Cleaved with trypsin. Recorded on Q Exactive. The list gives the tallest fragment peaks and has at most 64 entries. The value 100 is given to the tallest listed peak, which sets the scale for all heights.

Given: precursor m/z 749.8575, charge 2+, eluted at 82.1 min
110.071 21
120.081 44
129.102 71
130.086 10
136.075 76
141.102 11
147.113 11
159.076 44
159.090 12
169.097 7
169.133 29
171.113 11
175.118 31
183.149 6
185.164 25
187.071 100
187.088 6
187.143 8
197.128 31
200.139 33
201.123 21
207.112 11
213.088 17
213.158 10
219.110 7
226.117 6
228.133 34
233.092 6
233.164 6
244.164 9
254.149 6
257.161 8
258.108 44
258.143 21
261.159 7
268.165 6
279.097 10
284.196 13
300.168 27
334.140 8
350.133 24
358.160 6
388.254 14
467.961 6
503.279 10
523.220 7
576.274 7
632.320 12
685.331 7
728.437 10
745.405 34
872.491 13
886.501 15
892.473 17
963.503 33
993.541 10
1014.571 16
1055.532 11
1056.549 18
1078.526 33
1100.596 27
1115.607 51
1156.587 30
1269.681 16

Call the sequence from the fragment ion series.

A precursor at m/z 749.8575 with charge 2+ means a neutral mass of 1497.700 Da.

y series (read from the C-terminus; start 19.018, water plus a proton):
y1 147.113: +128.095 = K
y3 388.254: +241.141 = a gap (could be L/I + Q, in either order)
y4 503.279: +115.025 = D
y5 632.320: +129.041 = E
y6 745.405: +113.085 = L/I
y7 892.473: +147.068 = F
y8 963.503: +71.030 = A
y9 1078.526: +115.023 = D
Subtract the last y ion from the whole peptide (MH+): 420.18 = a gap of unknown composition

b fragments, read from the N-terminus, starting with one proton (1.007):
b ion 187.071: +186.064 = a gap (could be W, or A + D, or E + G, in either order)
b ion 258.108: +71.037 = A

Joining the ladders at b 258.108 and y 1078.526: 163.08 = Y

So far the sequence reads <186.064>AYDAFLED<241.141>K, with masses in place of the unread parts. L is written for L/I.

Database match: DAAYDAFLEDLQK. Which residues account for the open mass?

DA weighs 186.064, for the gap of 186.064.
LQ weighs 241.143, for the gap of 241.141.
Whole peptide: calculated 1497.699 Da, measured 1497.700.

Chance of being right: 99%
Ion assignments: 187.071 b2; 136.075 Y immonium; 129.102 y1-18; 120.081 F immonium; 258.108 b3; 159.076 a2; 745.405 y6; 1078.526 y9; 963.503 y8; 350.133 int(AYD); 258.143 y2-17; 892.473 y7; 388.254 y3; 632.320 y5; 147.113 y1; 130.086 y1-17; 503.279 y4; 334.140 int(DAF); 257.161 y2-18; 358.160 int(LED)